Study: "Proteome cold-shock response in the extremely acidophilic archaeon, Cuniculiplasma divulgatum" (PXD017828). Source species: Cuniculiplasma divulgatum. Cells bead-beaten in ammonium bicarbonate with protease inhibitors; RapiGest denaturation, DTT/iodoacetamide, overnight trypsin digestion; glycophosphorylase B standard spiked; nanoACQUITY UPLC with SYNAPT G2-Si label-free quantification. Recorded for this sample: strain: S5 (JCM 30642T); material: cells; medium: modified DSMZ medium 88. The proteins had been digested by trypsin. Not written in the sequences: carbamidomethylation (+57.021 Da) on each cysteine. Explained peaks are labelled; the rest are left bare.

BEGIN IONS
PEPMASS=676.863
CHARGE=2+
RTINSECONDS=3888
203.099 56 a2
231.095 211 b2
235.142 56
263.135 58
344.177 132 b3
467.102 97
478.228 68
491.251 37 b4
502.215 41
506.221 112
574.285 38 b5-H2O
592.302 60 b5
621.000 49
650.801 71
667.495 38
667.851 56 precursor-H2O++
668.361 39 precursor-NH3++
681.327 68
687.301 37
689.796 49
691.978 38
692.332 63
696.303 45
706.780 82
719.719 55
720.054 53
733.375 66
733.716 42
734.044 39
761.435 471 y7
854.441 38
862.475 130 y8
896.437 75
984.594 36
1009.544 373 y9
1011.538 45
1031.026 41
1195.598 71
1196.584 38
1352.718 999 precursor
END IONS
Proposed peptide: TEIFTPIFATGR 90%
Modified residues: none | Chemical formula: C63H97N15O18 | Monoisotopic mass: 1351.7136 Da | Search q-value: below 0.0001 | Measured neutral mass: 1351.711 Da